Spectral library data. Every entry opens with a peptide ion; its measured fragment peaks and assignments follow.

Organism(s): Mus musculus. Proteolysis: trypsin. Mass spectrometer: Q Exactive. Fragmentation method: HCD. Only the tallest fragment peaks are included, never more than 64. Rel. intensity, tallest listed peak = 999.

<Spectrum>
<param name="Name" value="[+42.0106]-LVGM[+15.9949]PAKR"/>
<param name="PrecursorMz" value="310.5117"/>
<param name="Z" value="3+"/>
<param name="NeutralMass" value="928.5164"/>
<moz>70.066 72.045 72.081 84.045 84.081 86.097 100.112 102.055 104.107 110.096 112.087 113.071 114.091 120.080 124.039 128.107 129.102 130.086 141.065 147.112 157.097 169.096 171.112 175.118 181.096 181.169 184.120 188.037 205.063 205.848 205.861 208.882 209.164 219.626 227.117 227.174 231.112 236.155 240.133 255.112 255.170 259.873 273.123 277.673 279.122 286.187 293.160 302.165 303.213 304.132 306.184 312.191 338.183 345.224 355.718 374.250 387.717 438.245 454.275 471.303 554.339 611.361 618.335 675.358</moz>
<I>160 107 310 13 53 267 26 13 39 18 23 81 41 70 241 999 76 18 54 21 71 17 34 235 18 26 15 126 90 30 29 18 15 29 19 97 14 243 21 42 16 26 14 92 17 31 217 142 127 15 126 54 113 17 161 70 40 30 31 656 30 113 13 37</I>
<label>"Imm-P" "" "Imm-V" "" "Imm-K-NH3" "Imm-L/I" "" "" "" "" "Imm-R-NH3" "" "" "" "" "a1" "int(VG-CO)" "" "" "" "int(VG)" "int(PA)" "" "y1" "" "" "" "" "int(GM[+15.9949])" "" "" "" "" "" "" "a2" "" "y4++" "" "" "b2" "" "" "" "" "y2-NH3" "" "" "y2" "int(VGM[+15.9949])" "y6-CH4SO++" "b3" "y6++" "" "y7-CH4SO++" "y3" "y7++" "" "y4-NH3" "y4" "y5-CH4SO" "y6-CH4SO" "y5" "y6"</label>
</Spectrum>
Confidence: strong